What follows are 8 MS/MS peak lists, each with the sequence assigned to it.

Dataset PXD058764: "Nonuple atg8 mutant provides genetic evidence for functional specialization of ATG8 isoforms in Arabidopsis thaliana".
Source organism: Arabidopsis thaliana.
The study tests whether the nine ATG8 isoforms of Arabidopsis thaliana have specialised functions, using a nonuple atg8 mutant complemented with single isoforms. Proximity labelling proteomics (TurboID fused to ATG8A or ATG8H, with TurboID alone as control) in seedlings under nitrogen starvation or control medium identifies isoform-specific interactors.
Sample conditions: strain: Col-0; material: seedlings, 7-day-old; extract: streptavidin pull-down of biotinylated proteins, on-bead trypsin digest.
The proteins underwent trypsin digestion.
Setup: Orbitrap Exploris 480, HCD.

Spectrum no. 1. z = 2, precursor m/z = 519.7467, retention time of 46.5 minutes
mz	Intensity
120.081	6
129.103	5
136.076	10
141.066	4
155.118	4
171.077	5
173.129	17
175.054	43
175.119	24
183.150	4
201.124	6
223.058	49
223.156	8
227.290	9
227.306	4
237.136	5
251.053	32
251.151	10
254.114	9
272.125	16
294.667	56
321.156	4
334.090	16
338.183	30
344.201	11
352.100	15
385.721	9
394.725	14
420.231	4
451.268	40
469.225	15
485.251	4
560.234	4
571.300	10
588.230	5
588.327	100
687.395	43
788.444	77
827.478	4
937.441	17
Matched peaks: 136.076 immonium Y; 173.129 TV-CO internal; 175.119 y1; 201.124 TV internal; 223.058 a2; 223.156 HI-CO internal; 237.136 VH internal; 251.053 b2; 251.151 HI internal; 294.667 y4++; 321.156 y2-NH3; 334.090 b3-H2O; 338.183 y2; 344.201 y5++; 352.100 b3; 385.721 y6-H2O++; 394.725 y6++; 451.268 y3; 469.225 y7++; 560.234 a5; 571.300 y4-NH3; 588.230 b5; 588.327 y4; 687.395 y5; 788.444 y6; 937.441 y7
Likeliest peptide: TC[Methylthio]TVHIYR
Confidence: high
Theoretical neutral mass: 1037.4787 Da
Measured neutral mass: 1037.479 Da
Stretches of unproven order: none

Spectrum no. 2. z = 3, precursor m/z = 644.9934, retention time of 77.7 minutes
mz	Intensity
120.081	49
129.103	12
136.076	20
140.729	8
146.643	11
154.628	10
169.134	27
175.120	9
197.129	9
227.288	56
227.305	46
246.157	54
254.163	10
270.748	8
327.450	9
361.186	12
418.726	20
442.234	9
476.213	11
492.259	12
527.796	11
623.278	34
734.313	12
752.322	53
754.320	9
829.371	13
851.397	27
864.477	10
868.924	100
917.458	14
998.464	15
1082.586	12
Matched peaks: 120.081 immonium F; 136.076 immonium Y; 169.134 a2; 175.120 y1; 197.129 b2; 246.157 y2; 254.163 PR internal; 361.186 y3; 476.213 y4; 623.278 y5; 734.313 y6-H2O; 752.322 y6; 851.397 y7; 864.477 b8; 868.924 y15++; 917.458 y16++; 998.464 y8; 1082.586 b10
Likeliest peptide: VPPRPPGYAFVEFDDAR
Confidence: high
Theoretical neutral mass: 1931.9530 Da
Measured neutral mass: 1931.958 Da
Stretches of unproven order: P3-Y8

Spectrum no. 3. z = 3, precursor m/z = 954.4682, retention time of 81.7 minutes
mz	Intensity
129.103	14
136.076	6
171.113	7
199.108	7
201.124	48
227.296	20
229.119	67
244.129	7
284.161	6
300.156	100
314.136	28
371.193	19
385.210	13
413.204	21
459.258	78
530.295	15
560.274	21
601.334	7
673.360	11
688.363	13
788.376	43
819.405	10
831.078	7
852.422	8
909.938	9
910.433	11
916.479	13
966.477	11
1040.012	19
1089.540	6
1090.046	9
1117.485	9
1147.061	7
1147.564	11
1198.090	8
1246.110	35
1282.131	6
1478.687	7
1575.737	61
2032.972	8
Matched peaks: 129.103 y1-H2O; 171.113 PT-CO internal; 199.108 PT internal; 201.124 a2; 229.119 b2; 244.129 DK internal; 300.156 b3; 314.136 PTD internal; 371.193 b4; 413.204 PTDV internal; 459.258 y5; 530.295 y6; 560.274 PTDVF internal; 601.334 y7; 673.360 PTDVFI internal; 688.363 y8; 788.376 y17++; 819.405 y9; 852.422 y18++; 909.938 y19++; 910.433 y19++ M+1; 966.477 y20++; 1040.012 y21++; 1089.540 y22++; 1090.046 y22++ M+1; 1147.061 y23++; 1147.564 y23++ M+1; 1246.110 y25++; 1478.687 y16; 1575.737 y17
Likeliest peptide: DLAAPTDVFIDKPPTGESSTMSAAPGTGK
Confidence: high
Theoretical neutral mass: 2860.3801 Da
Measured neutral mass: 2860.383 Da
Stretches of unproven order: D1-L2, P5-T6, P14-T20, P25-K29

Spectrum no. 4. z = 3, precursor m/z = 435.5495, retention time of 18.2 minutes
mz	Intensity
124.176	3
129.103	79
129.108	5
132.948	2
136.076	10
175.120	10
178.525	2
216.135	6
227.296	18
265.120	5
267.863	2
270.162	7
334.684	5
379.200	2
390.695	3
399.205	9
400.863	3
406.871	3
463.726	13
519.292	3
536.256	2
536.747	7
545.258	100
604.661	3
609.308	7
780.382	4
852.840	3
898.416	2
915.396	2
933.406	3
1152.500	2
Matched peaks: 136.076 immonium Y; 175.120 y1; 216.135 b2; 270.162 y4++; 334.684 y5++; 379.200 b3; 390.695 y6-NH3++; 399.205 y6++; 463.726 y7++; 536.256 y8-H2O++; 536.747 y8-NH3++; 545.258 y8++; 609.308 y9++; 780.382 y6-NH3
Likeliest peptide: SKYEEEAHRR
Confidence: high
Theoretical neutral mass: 1303.6269 Da
Measured neutral mass: 1303.627 Da
Stretches of unproven order: A7-R9

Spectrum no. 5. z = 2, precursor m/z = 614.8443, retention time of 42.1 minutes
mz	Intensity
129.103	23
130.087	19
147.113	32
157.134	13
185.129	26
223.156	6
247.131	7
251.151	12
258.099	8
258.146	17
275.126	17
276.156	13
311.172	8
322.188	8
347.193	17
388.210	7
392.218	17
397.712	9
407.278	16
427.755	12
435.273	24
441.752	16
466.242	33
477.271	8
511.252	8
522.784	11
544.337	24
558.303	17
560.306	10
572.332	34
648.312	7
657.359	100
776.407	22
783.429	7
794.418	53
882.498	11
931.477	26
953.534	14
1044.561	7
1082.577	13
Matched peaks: 129.103 y1-H2O; 130.087 y1-NH3; 147.113 y1; 157.134 a2; 185.129 b2; 258.146 y2-H2O; 276.156 y2; 347.193 y3; 522.784 y10++; 558.303 y11++; 882.498 b9; 953.534 b10; 1044.561 y10; 1082.577 b11
Likeliest peptide: LAEEAALAIAEK
Confidence: fairly high
Theoretical neutral mass: 1227.6711 Da
Measured neutral mass: 1227.674 Da
Stretches of unproven order: E3-I9

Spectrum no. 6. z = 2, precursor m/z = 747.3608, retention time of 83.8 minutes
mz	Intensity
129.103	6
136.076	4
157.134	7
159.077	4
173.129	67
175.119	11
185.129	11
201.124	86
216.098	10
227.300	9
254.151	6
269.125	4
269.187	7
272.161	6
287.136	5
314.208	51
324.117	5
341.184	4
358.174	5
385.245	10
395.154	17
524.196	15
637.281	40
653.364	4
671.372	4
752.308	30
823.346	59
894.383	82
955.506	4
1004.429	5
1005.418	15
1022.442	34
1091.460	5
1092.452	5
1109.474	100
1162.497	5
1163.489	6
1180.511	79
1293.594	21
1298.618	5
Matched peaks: 157.134 LA-CO internal; 159.077 AS internal; 173.129 a2; 175.119 y1; 185.129 LA internal; 201.124 b2; 216.098 SQ internal; 254.151 LAS-H2O internal; 269.125 ASQ-H2O internal; 272.161 LAS internal; 287.136 ASQ internal; 314.208 b3; 324.117 y2; 358.174 ASQA internal; 385.245 b4; 395.154 y3; 524.196 y4; 637.281 y5; 653.364 b7-H2O; 671.372 b7; 752.308 y6; 823.346 y7; 894.383 y8; 1004.429 y9-H2O; 1005.418 y9-NH3; 1022.442 y9; 1091.460 y10-H2O; 1092.452 y10-NH3; 1109.474 y10; 1162.497 y11-H2O; 1163.489 y11-NH3; 1180.511 y11; 1293.594 y12
Likeliest peptide: SLLASQAADIEAC[Methylthio]R
Confidence: high
Theoretical neutral mass: 1492.7014 Da
Measured neutral mass: 1492.707 Da
Stretches of unproven order: S1-L2

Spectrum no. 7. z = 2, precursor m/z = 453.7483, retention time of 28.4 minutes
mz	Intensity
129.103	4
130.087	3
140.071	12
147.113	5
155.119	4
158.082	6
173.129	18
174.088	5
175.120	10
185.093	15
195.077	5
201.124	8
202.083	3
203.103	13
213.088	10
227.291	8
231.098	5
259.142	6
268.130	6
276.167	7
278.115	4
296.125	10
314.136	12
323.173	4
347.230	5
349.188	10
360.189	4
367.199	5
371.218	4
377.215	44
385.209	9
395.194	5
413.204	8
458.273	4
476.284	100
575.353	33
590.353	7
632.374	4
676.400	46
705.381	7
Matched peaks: 173.129 TV-CO internal; 175.120 y1; 201.124 TV internal; 203.103 a2; 213.088 b2-H2O; 231.098 b2; 259.142 y2-NH3; 276.167 y2; 314.136 b3-H2O; 360.189 y3-NH3; 377.215 y3; 413.204 b4-H2O; 458.273 y4-H2O; 476.284 y4; 575.353 y5; 676.400 y6
Likeliest peptide: ETTVVTTR
Confidence: high
Theoretical neutral mass: 905.4818 Da
Measured neutral mass: 905.482 Da
Stretches of unproven order: E1-T2

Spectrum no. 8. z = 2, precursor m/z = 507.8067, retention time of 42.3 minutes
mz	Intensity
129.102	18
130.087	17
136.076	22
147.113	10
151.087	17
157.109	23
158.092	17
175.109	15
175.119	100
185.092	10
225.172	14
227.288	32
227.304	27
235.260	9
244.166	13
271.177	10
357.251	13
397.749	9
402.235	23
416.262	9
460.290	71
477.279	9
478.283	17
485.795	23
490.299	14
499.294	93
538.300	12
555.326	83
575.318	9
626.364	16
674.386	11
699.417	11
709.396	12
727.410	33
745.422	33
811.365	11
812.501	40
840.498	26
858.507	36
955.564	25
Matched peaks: 157.109 y1-H2O; 158.092 y1-NH3; 175.119 y1; 271.177 y2-NH3; 460.290 y4; 499.294 prec-NH3++; 538.300 b5-NH3; 555.326 b5; 575.318 y5; 626.364 b6; 674.386 y6; 699.417 a7; 709.396 b7-H2O; 727.410 b7; 745.422 y7; 812.501 a8; 840.498 b8; 858.507 y8
Likeliest peptide: RLAVDATLR
Confidence: high
Theoretical neutral mass: 1013.5982 Da
Measured neutral mass: 1013.599 Da
Stretches of unproven order: none